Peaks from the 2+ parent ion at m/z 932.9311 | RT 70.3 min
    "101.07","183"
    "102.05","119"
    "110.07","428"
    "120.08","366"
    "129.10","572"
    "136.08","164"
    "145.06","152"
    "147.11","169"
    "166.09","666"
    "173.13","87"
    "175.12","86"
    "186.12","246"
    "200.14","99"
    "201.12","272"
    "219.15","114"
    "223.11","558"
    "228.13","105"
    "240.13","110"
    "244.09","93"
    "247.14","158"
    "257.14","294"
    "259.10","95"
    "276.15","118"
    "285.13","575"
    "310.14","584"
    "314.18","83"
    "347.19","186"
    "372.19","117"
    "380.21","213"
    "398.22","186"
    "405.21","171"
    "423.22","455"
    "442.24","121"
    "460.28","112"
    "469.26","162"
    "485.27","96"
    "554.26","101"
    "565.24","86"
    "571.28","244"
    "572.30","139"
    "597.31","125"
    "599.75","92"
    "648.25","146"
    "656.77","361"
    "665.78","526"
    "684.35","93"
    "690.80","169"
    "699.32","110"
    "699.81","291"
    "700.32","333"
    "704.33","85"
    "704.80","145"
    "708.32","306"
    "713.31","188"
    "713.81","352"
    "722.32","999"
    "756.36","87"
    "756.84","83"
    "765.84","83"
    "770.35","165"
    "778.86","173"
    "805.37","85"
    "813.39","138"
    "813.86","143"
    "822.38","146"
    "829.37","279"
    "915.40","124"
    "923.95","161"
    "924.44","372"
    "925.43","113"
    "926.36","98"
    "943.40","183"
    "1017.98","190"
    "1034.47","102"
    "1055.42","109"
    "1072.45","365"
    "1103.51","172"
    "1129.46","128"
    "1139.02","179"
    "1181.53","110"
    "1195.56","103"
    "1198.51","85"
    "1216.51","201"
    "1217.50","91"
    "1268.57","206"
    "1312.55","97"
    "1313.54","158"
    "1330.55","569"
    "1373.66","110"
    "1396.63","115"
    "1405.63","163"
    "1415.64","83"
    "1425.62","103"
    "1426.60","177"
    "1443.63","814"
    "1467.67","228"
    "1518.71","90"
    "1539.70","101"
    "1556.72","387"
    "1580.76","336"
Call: HFLAQSFN(deam)TNEDIAEK, probability 45%; else HFLAQSFNTN(deam)EDIAEK, probability 40%
Measured neutral mass: 1863.848 Da
Ions assigned, taking the likeliest candidate: {"immonium Q": 101.07, "immonium E": 102.05, "immonium H": 110.07, "immonium F": 120.08, "y1-H2O": 129.10, "y1": 147.11, "a2": 257.14, "y2": 276.15, "b2": 285.13, "y3": 347.19, "b3-H2O": 380.21, "b3": 398.22, "y4": 460.28, "b4": 469.26, "b5": 597.31, "b6": 684.35, "parent-H2O++": 923.95, "parent-NH3++": 924.44, "y9": 1034.47, "y10": 1181.53, "y11": 1268.57, "y12": 1396.63, "b12": 1405.63, "y13": 1467.67, "b13": 1518.71, "y14": 1580.76}

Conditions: Conditions of this sample: material: tempeh; extract: SDS lysate, S-Trap tryptic peptides. Proteins were subjected to digestion with trypsin. Measured on Orbitrap Exploris 480 (HCD).